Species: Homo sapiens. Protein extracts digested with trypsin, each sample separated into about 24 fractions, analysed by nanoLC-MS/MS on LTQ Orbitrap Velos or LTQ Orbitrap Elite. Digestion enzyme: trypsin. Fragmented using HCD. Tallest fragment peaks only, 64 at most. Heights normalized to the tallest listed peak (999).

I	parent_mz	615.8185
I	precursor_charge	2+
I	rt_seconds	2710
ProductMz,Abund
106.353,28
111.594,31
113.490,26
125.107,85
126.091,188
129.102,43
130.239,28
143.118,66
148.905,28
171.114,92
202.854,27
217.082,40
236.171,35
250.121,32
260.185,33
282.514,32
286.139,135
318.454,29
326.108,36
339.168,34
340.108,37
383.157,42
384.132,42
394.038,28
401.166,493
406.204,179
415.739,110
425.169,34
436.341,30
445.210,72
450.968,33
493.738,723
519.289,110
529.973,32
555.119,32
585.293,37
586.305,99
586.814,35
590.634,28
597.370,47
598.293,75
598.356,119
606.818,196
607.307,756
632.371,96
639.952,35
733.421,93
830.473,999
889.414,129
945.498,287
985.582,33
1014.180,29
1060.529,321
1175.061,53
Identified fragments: y4 406.20; y5 519.29; y6 632.37; y7 733.42; y8 830.47; y8²⁺ 415.74; y9 945.50; y10 1060.53; b1 171.11; b2 286.14; b3 401.17; b3-H2O 383.16; a1 143.12; precursor-H2O²⁺ 606.82; precursor-NH3²⁺ 607.31
Candidate: [+42.0106]-KDDPTLLSSGR, 99%
Mods: acetylation on the N-terminus
Formula: C51H87N15O20
Calculated monoisotopic mass: 1229.6252 Da
Protein match: Protein-L-isoaspartate(D-aspartate) O-methyltransferase (PCMT1, P22061)
Protein positions: 125-135
Observed mass: 1229.622 Da
Order taken from the database: S8-R11